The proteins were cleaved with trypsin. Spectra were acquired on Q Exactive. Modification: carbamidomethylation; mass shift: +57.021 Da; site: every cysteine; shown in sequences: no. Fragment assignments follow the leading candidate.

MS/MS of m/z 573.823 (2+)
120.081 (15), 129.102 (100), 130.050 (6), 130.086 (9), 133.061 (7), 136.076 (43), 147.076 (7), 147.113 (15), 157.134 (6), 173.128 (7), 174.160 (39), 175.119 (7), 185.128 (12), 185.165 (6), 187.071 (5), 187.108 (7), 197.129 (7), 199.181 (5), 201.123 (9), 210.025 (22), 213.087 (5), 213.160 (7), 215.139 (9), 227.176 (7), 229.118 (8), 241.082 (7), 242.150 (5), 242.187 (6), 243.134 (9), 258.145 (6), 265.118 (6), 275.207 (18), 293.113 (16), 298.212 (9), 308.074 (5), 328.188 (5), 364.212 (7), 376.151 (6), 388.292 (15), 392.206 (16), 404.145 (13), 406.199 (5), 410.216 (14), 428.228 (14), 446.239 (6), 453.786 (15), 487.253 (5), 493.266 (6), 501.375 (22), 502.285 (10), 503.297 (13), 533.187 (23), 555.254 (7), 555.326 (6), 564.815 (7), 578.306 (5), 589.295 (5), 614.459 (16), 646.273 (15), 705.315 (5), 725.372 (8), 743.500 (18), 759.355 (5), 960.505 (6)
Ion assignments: 147.113 y1, 275.207 y2, 388.292 y3, 501.375 y4, 614.459 y5, 743.500 y6, 453.786 y7^2+, 241.082 b2, 404.145 b3, 533.187 b4, 646.273 b5, 759.355 b6, 129.102 y1-H2O, 130.086 y1-NH3, 213.087 a2, 376.151 a3, 564.815 precursor-H2O^2+, 406.199 int. YEL, 136.076 imm Y
Best match: [-17.0265]-QEYELIIKK
Posterior probability: 99%
Runners-up: none close
Calculated mass: 1145.6332 Da; Intensity explained: 47%; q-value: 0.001